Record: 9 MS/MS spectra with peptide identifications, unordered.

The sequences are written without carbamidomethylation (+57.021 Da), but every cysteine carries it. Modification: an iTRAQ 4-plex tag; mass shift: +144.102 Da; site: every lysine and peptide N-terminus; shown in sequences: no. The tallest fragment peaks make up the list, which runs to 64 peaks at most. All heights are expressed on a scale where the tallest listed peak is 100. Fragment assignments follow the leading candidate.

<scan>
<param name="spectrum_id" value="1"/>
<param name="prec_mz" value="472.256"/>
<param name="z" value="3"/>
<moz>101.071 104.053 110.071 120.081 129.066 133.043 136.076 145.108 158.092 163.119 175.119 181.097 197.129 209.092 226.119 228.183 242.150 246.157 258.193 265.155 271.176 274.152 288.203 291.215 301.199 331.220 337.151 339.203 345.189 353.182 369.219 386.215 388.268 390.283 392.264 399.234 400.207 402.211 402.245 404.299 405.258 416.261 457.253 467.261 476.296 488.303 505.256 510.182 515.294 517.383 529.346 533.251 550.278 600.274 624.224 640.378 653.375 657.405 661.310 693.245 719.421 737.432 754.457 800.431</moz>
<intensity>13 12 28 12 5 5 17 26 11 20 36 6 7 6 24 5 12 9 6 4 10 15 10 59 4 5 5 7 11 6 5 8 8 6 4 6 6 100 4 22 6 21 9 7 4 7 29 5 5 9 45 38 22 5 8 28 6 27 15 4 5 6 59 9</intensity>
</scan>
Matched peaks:
y1 +R: 175.119
y2 +I: 288.203
y3 +Q: 416.261
y4 +L: 529.346
y5 +Q: 657.405
y6 +P: 754.457
b1 +E: 274.152
b2 +A: 345.189
b3 +G: 402.211
b4 +M: 533.251
b5 +Q: 661.310
y1-NH3: 158.092
y2-NH3: 271.176
y3-NH3: 399.234
y5-NH3: 640.378
y6-NH3: 737.432
y6-NH3^2: 369.219
a1: 246.157
a4: 505.256
internal-AG: 129.066
internal-QP: 226.119
internal-QL: 242.150
internal-PQL: 339.203
internal-QPQL: 467.261
immonium Q: 101.071
immonium M: 104.053
cleaved tag: 145.108
First choice: EAGMQPQLQIR
Assignment confidence: 99%
Modifications: only the fixed ones

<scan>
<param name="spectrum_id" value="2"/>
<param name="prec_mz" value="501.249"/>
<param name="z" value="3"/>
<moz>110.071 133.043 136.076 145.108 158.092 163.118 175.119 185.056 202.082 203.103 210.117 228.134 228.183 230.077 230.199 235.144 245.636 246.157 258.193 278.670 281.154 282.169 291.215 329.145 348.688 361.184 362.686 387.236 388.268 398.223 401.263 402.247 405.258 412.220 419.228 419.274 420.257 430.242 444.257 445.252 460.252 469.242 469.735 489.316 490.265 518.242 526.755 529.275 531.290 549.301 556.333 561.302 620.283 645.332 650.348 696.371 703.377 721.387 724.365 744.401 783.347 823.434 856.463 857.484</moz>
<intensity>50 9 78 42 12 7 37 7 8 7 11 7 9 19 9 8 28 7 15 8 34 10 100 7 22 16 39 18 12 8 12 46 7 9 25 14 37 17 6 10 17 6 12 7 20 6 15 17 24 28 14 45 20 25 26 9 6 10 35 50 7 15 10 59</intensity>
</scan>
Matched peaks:
y1 +K: 291.215
y2 +Q: 419.274
y3 +H: 556.333
y3^2: 278.670
b1 +T: 246.157
b2 +D: 361.184
b3 +V: 460.252
b4 +C: 620.283
b5 +Y: 783.347
y2-H2O: 401.263
y2-NH3: 402.247
immonium H: 110.071
immonium C(cam): 133.043
immonium Y: 136.076
cleaved tag: 145.108
First choice: TDVCYYHQK
Assignment confidence: 99%
Modifications: only the fixed ones

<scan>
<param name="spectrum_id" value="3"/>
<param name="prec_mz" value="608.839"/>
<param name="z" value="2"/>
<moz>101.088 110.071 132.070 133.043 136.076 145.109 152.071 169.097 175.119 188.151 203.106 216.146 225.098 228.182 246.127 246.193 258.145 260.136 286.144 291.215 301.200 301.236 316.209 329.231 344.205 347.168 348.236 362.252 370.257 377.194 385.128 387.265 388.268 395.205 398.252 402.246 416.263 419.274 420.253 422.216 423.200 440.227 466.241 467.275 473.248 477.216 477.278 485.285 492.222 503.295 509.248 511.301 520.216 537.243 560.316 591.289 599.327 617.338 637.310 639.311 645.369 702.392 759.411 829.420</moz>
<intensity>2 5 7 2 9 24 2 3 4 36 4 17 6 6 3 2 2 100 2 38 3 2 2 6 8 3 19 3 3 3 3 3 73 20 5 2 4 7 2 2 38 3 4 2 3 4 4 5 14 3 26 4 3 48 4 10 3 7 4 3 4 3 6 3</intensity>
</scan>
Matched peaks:
y1 +K: 291.215
y2 +P: 388.268
b1 +A: 216.146
b2 +L: 329.231
b3 +S: 416.263
b4 +S: 503.295
b5 +N: 617.338
b7 +PD: 829.420
y2-H2O: 370.257
b3-H2O: 398.252
b4-H2O: 485.285
b5-H2O: 599.327
a1: 188.151
a2: 301.236
cleaved tag: 145.109
First choice: ALSSNPDPK
Assignment confidence: 99%
Modifications: only the fixed ones

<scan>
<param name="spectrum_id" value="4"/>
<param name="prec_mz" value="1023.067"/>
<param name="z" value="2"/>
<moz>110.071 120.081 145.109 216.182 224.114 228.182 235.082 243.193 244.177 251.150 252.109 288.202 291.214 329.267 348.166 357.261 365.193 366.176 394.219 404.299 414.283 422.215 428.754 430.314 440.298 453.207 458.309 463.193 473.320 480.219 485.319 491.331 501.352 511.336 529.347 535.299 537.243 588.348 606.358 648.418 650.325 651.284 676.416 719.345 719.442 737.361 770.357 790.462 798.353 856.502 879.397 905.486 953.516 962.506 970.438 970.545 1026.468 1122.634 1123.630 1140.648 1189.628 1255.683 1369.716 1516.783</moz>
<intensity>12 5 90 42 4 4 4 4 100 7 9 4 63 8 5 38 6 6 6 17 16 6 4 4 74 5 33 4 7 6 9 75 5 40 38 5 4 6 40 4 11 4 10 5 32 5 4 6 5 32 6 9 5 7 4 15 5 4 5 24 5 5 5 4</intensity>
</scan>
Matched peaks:
y1 +K: 291.214
y2 +L: 404.299
y3 +S: 491.331
y4 +D: 606.358
y5 +L: 719.442
y6 +H: 856.502
y7 +N: 970.545
y9 +GL: 1140.648
y10 +D: 1255.683
y11 +N: 1369.716
y12 +F: 1516.783
b1 +V: 244.177
b2 +I: 357.261
b3 +T: 458.309
b4 +A: 529.347
b5 +F: 676.416
b6 +N: 790.462
b7 +D: 905.486
b8 +G: 962.506
b10 +LN: 1189.628
y3-H2O: 473.320
y4-H2O: 588.348
y7-NH3: 953.516
y9-H2O: 1122.634
y9-NH3: 1123.630
b3-H2O: 440.298
b4-H2O: 511.336
a1: 216.182
a2: 329.267
a3: 430.314
a4: 501.352
a5: 648.418
internal-NH-CO: 224.114
internal-HL: 251.150
internal-NH: 252.109
internal-LNH: 365.193
internal-HLD: 366.176
internal-GLNH: 422.215
internal-HLDS: 453.207
internal-NHLD: 480.219
immonium H: 110.071
immonium F: 120.081
cleaved tag: 145.109
First choice: VITAFNDGLNHLDSLK
Assignment confidence: 99%
Modifications: only the fixed ones

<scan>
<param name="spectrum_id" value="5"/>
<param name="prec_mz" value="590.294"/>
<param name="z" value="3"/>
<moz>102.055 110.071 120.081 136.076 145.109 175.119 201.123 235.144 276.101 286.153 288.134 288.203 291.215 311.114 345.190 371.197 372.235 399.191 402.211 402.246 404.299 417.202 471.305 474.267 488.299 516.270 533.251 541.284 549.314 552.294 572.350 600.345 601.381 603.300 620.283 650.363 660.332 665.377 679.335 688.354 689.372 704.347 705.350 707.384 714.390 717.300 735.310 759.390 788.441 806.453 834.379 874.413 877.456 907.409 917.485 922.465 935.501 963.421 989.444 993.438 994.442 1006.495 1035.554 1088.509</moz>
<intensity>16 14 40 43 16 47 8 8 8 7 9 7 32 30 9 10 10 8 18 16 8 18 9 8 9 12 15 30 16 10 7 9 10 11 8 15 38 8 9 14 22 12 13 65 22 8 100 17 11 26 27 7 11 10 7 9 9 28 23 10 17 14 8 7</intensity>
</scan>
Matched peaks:
y1 +R: 175.119
y3 +VQ: 402.246
y4 +F: 549.314
y5 +T: 650.363
y6 +G: 707.384
y7 +V: 806.453
y8 +E: 935.501
b2 +EQ: 402.211
b3 +M: 533.251
b4 +S: 620.283
b5 +D: 735.310
b6 +V: 834.379
b7 +E: 963.421
y2-NH3: 286.153
y6-H2O: 689.372
y6-H2O^2: 345.190
y7-H2O: 788.441
y8-H2O: 917.485
b5-H2O: 717.300
immonium E: 102.055
immonium F: 120.081
cleaved tag: 145.109
First choice: EQMSDVEVGTFVQR
Assignment confidence: 99%
Modifications: only the fixed ones

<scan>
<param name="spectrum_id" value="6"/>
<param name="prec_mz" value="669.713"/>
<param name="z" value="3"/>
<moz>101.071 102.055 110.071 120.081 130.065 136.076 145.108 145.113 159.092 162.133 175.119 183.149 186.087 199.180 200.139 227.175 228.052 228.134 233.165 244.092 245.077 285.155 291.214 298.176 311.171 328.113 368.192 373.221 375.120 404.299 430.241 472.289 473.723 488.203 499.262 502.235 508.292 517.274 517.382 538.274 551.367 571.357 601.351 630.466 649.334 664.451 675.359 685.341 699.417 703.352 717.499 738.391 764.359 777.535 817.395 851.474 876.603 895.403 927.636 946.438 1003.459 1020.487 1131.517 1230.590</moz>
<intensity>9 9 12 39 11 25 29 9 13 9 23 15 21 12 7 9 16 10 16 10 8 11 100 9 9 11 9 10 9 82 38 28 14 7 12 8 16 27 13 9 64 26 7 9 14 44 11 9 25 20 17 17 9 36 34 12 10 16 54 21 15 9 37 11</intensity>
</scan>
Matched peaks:
y1 +K: 291.214
y2 +L: 404.299
y3 +F: 551.367
y4 +L: 664.451
y5 +L: 777.535
y6 +V: 876.603
b3 +GLD: 430.241
b4 +S: 517.274
b5 +W: 703.352
b6 +N: 817.395
b7 +E: 946.438
b8 +G: 1003.459
b9 +Q: 1131.517
b10 +V: 1230.590
b4-H2O: 499.262
b5-H2O: 685.341
a5: 675.359
internal-GQ: 186.087
internal-LL-CO: 199.180
internal-QV-CO: 200.139
internal-LL: 227.175
internal-QV: 228.134
internal-NE: 244.092
internal-GQV: 285.155
immonium Q: 101.071
immonium E: 102.055
immonium F: 120.081
immonium W: 159.092
cleaved tag: 145.108
First choice: GLDSWNEGQVLLFLK
Assignment confidence: 90%
Modifications: only the fixed ones

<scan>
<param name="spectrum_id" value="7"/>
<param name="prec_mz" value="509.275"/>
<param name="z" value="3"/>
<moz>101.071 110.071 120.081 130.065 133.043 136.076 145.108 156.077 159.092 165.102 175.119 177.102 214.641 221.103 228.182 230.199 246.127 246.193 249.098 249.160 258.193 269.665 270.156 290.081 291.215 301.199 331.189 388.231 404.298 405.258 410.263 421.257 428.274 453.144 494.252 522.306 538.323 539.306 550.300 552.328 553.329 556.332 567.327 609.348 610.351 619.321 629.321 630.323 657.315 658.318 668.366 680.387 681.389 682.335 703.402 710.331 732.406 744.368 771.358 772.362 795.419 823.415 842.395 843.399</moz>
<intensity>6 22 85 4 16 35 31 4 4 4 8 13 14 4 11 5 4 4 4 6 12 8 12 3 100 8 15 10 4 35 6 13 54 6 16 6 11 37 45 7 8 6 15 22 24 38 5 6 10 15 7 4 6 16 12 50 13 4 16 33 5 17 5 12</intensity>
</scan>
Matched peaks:
y1 +K: 291.215
y2 +H: 428.274
y2^2: 214.641
y3 +Q: 556.332
y4 +F: 703.402
b1 +L: 258.193
b2 +Y: 421.257
b3 +E: 550.300
b4 +C: 710.331
b5 +L: 823.415
y2-H2O: 410.263
y3-H2O: 538.323
y3-NH3: 539.306
y3-NH3^2: 270.156
a1: 230.199
a3: 522.306
a4: 682.335
a5: 795.419
internal-EC: 290.081
internal-YEC: 453.144
immonium Q: 101.071
immonium H: 110.071
immonium F: 120.081
immonium C(cam): 133.043
immonium Y: 136.076
cleaved tag: 145.108
First choice: LYECLFQHK
Assignment confidence: 99%
Modifications: only the fixed ones

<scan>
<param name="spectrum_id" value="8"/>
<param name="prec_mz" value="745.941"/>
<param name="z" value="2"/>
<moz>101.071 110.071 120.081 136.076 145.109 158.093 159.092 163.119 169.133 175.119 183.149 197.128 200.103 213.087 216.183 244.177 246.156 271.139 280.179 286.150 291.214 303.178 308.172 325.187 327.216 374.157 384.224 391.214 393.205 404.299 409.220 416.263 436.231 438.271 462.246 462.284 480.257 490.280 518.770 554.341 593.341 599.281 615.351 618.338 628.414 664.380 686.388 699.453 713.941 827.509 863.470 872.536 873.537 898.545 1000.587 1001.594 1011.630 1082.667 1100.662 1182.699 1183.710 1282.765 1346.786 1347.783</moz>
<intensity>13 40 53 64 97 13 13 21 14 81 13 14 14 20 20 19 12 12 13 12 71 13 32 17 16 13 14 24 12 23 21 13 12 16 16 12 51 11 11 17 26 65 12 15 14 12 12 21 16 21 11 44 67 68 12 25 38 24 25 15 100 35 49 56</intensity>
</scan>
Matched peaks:
y1 +R: 175.119
y2 +A: 246.156
y3 +G: 303.178
y4 +L: 416.263
y6 +LV: 628.414
y7 +A: 699.453
y8 +Q: 827.509
y9 +A: 898.545
y10 +L: 1011.630
y11 +A: 1082.667
y12 +T: 1183.710
b1 +Y: 308.172
b2 +T: 409.220
b3 +A: 480.257
b4 +L: 593.341
b5 +A: 664.380
b7 +QA: 863.470
y1-NH3: 158.093
y3-NH3: 286.150
b2-H2O: 391.214
b3-H2O: 462.246
a1: 280.179
internal-AQA: 271.139
internal-ALAQ: 384.224
immonium Q: 101.071
immonium Y: 136.076
cleaved tag: 145.109
First choice: YTALAQALVLGAR
Assignment confidence: 99%
Modifications: only the fixed ones

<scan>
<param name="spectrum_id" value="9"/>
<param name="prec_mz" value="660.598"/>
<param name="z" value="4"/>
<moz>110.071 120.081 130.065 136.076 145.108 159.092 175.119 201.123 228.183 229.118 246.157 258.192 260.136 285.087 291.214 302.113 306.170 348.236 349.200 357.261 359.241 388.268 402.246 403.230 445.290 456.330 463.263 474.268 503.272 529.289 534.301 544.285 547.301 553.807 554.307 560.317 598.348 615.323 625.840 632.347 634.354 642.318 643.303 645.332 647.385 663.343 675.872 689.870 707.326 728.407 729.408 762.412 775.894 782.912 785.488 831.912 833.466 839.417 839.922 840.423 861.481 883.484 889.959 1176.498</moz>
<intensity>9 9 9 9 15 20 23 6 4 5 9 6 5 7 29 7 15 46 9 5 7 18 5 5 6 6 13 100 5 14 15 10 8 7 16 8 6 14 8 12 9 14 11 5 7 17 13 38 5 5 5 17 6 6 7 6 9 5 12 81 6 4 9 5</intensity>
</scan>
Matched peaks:
y1 +K: 291.214
y2 +G: 348.236
y3 +D: 463.263
y4 +A: 534.301
y5 +E: 663.343
y6 +V: 762.412
y7 +V: 861.481
b4: 785.488
b9^2: 625.840
b10^2 +Q: 689.870
b11^2 +W: 782.912
b12^2 +D: 840.423
b13^2 +V: 889.959
y5-H2O: 645.332
y9-H2O^2: 529.289
b12-NH3^2: 831.912
internal-VE-CO: 201.123
internal-VE: 229.118
internal-WD: 302.113
immonium F: 120.081
immonium W: 159.092
cleaved tag: 145.108
First choice: KRPDFSSSGQWDVVVEADGK
Assignment confidence: 99%
Modifications: only the fixed ones

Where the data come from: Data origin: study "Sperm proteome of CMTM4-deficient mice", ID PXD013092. Material from Mus musculus was analysed. Sample details: material: sperm; itraq mix: Cmtm4 knockout and wild type. Digestion: trypsin. MS/MS acquired on Q Exactive.